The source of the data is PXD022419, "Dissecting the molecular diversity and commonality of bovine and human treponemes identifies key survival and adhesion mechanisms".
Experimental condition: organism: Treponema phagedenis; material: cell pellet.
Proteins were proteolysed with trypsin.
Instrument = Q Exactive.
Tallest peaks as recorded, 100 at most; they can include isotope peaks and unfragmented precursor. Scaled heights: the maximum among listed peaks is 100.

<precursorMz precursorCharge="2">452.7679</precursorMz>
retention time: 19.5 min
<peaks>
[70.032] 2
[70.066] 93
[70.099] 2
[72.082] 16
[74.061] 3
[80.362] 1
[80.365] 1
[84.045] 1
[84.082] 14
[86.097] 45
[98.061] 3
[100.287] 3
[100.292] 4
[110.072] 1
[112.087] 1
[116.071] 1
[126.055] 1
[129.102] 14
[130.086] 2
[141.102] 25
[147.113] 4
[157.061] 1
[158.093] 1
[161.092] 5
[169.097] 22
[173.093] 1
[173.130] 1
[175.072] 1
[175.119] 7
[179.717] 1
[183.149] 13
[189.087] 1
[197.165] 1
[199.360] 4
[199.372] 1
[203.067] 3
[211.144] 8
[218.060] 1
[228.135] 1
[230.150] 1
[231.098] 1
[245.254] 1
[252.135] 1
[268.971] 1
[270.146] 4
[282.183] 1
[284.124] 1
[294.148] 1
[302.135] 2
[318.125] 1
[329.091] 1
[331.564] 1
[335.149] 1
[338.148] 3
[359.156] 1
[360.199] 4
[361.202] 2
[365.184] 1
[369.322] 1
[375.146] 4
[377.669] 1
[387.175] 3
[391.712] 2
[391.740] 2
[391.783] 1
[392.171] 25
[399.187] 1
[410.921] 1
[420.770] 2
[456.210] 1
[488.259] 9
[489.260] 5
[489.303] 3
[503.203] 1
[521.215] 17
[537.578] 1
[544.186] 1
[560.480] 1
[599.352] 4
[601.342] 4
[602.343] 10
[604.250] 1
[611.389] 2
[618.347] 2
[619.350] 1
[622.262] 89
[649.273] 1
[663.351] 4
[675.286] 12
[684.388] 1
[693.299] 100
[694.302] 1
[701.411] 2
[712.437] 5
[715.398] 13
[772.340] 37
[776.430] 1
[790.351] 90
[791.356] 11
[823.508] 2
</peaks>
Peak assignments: 147.113 y1, 294.148 y2, 365.184 y3, 663.351 y6, 776.430 y7, 611.389 b6, 129.102 y1-H2O, 130.086 y1-NH3, 230.150 y2-CH4SO, 599.352 y6-CH4SO, 712.437 y7-CH4SO, 420.770 precursor-CH4SO++, 84.082 K-NH3 immonium, 86.097 L/I immonium
Call: KINLAAM(+15.99)K (confidence 0.90)
PTMs: oxidation on M7 | Elemental formula: C39H73N11O11S | Calculated monoisotopic mass: 903.5212 Da | Matched intensity: 12% | Backbone bonds with an ion: 5 of 7 | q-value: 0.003 | Observed mass: 903.521 Da
Further peaks fit a co-eluting peptide: LPATEGC(+57.02)R/2 at m/z 452.22, with 175.119 y1, 211.144 b2, 282.183 b3, 335.149 y2, 392.171 y3, 521.215 y4, 622.262 y5, 693.299 y6, 790.351 y7